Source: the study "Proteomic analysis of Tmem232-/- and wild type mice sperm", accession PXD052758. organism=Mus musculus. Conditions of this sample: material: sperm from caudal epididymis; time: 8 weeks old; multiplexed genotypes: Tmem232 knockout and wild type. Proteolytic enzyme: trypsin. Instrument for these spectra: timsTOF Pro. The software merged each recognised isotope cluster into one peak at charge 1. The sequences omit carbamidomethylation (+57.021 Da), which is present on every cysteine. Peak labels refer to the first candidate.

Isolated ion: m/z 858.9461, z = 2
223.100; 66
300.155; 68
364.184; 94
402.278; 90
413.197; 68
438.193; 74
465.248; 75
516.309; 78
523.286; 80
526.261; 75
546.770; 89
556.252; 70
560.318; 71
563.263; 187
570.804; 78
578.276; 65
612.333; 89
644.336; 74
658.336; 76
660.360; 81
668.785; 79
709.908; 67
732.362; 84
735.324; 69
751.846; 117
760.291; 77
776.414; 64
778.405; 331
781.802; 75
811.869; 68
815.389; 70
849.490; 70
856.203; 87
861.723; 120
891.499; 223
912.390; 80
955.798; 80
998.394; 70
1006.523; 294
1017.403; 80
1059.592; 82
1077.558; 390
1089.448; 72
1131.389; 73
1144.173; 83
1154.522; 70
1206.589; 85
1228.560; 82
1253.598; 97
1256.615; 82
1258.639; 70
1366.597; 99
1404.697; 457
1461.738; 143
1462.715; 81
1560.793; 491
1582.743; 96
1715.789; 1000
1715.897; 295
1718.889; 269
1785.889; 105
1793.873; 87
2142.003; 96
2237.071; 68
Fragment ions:
| m/z | ion |
|---|---|
| 516.309 | y4 |
| 778.405 | y6 +DF |
| 891.499 | y7 +I |
| 1006.523 | y8 +D |
| 1077.558 | y9 +A |
| 1206.589 | y10 +E |
| 1404.697 | y12 +PT |
| 1461.738 | y13 +G |
| 1560.793 | y14 +V |
| 300.155 | ADI internal |
Best match: GVVGPTEADIDFDIIR, probability 0.99
Mods: none | Elemental formula: C76H121N19O26 | Calculated monoisotopic mass: 1715.8730 Da | Intensity explained: 31% | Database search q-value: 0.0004 | Protein: Filamin-A (Flna, Q8BTM8) | Residues: 813-828 | Species: Mus musculus | Neutral mass: 1715.878 Da | Order taken from the database: G1-V2, P5-T6, D11-F12, D13-R16